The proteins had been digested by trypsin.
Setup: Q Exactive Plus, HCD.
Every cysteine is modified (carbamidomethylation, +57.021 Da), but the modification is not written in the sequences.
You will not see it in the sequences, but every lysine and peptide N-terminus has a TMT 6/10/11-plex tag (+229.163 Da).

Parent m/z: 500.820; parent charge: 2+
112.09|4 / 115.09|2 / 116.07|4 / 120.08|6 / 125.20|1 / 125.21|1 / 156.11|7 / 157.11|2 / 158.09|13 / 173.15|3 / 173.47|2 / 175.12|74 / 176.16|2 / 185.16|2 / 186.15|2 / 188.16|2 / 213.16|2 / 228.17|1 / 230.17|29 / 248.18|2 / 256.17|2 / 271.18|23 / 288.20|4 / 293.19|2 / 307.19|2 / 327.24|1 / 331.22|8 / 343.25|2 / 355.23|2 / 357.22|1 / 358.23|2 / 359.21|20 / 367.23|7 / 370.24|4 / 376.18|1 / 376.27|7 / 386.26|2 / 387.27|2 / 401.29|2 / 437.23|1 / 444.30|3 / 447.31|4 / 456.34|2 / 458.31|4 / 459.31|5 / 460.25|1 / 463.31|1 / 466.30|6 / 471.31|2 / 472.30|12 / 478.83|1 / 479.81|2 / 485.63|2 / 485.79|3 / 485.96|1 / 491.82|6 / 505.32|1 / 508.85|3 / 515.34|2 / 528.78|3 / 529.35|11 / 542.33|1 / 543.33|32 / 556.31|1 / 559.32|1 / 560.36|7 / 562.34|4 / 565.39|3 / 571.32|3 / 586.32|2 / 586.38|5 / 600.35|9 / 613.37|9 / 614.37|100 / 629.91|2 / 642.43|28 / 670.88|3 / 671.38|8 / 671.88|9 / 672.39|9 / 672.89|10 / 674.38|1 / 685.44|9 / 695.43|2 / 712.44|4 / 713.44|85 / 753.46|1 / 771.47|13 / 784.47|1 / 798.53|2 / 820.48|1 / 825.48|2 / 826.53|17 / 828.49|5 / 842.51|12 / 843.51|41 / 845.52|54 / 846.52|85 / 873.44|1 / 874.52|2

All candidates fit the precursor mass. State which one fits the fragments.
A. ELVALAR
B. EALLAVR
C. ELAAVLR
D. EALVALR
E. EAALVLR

The answer is C.

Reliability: very strong, 99%
Peak assignments: 112.09 -> immonium R-NH3, 157.11 -> y1-H2O, 158.09 -> y1-NH3, 175.12 -> y1, 185.16 -> int VL-CO, 213.16 -> int VL, 230.17 -> whole tag, 256.17 -> int LAA, 271.18 -> y2-NH3, 288.20 -> y2, 331.22 -> a1, 355.23 -> int LAAV, 359.21 -> b1, 370.24 -> y3-NH3, 387.27 -> y3, 444.30 -> a2, 458.31 -> y4, 472.30 -> b2, 491.82 -> p-H2O^2+, 515.34 -> a3, 529.35 -> y5, 543.33 -> b3, 586.38 -> a4, 614.37 -> b4, 642.43 -> y6, 685.44 -> a5, 695.43 -> b5-H2O, 713.44 -> b5, 798.53 -> a6, 826.53 -> b6